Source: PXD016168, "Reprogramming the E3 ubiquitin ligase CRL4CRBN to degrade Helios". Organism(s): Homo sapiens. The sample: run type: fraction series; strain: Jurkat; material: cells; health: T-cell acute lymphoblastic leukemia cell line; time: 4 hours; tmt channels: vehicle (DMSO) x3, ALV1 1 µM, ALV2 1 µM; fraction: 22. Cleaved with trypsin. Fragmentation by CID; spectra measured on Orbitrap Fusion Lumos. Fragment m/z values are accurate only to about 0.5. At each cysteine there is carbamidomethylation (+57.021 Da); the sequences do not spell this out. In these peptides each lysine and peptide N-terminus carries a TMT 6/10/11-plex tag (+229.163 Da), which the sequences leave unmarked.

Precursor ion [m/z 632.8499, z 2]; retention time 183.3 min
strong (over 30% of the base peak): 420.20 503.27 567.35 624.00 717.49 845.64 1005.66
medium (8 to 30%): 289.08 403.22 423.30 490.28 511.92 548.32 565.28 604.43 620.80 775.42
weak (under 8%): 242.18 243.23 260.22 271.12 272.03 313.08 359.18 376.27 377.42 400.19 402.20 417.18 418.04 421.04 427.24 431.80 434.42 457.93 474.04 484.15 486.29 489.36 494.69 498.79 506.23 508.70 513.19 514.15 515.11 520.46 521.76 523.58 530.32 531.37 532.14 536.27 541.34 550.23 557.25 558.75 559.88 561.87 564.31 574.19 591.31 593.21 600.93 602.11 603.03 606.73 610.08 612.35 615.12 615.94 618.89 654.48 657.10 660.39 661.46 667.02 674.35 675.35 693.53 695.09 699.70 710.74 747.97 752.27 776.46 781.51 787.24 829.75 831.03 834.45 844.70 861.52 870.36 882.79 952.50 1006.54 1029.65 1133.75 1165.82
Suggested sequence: FLNIQCQL 0.99
Molecular formula: C54[13C]4H94N13[15N]O15S; Precursor error: +0.3 ppm; Explained intensity: 51%; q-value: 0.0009; Protein: 3'-5' exoribonuclease 1 (ERI1, Q8IV48); Precursor neutral mass: 1263.685 Da; Residues the ladder does not order: F1-L2
Interpreted peaks:
* 242.18 = y_2-H2O
* 260.22 = y_2
* 402.20 = y_3-H2O
* 403.22 = y_3-NH3
* 420.20 = y_3
* 421.04 = y_3 13C
* 490.28 = b_2
* 530.32 = y_4-H2O
* 531.37 = y_4-NH3
* 548.32 = y_4
* 604.43 = b_3
* 624.00 = precursor-H2O(2+)
* 661.46 = y_5
* 717.49 = b_4
* 775.42 = y_6
* 776.46 = y_6 13C
* 845.64 = b_5
* 1005.66 = b_6
* 1006.54 = b_6 13C
* 1133.75 = b_7